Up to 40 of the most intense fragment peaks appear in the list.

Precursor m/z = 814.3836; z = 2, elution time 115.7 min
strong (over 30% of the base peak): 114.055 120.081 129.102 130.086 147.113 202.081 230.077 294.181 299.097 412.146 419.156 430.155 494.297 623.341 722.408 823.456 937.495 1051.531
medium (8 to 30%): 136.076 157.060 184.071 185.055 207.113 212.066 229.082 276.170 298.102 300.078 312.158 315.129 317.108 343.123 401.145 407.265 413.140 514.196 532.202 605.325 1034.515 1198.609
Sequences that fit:
1) (ac)-ADNSFNNTVESLFK	near certain
Chemical formula: C71H106N18O26; Monoisotopic mass: 1626.7526 Da; Error: +0.0 ppm; Cleavages seen: 13 of 13; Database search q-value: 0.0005; Residues the ladder does not order: none
Peak labels:
ion	m/z
y1 +K	147.11
y2 +F	294.18
y3 +L	407.27
y4 +S	494.30
y5 +E	623.34
y6 +V	722.41
y7 +T	823.46
y8 +N	937.50
y9 +N	1051.53
y10 +F	1198.61
b1 +(ac)-A	114.06
b2 +D	229.08
b3 +N	343.12
b4 +S	430.16
y1-H2O	129.10
y1-NH3	130.09
y2-H2O	276.17
y5-H2O	605.33
y9-NH3	1034.52
b4-H2O	412.15
a3	315.13
int NS-H2O	184.07
int NS	202.08
int DN	230.08
int DNS-H2O	299.10
int DNS	317.11
F immonium	120.08

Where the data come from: Recorded for this sample: organism: human gut metagenome; material: feces; clinical group: idiopathic REM sleep behaviour disorder. The protein sample was treated with trypsin for digestion. The instrument was Q Exactive HF.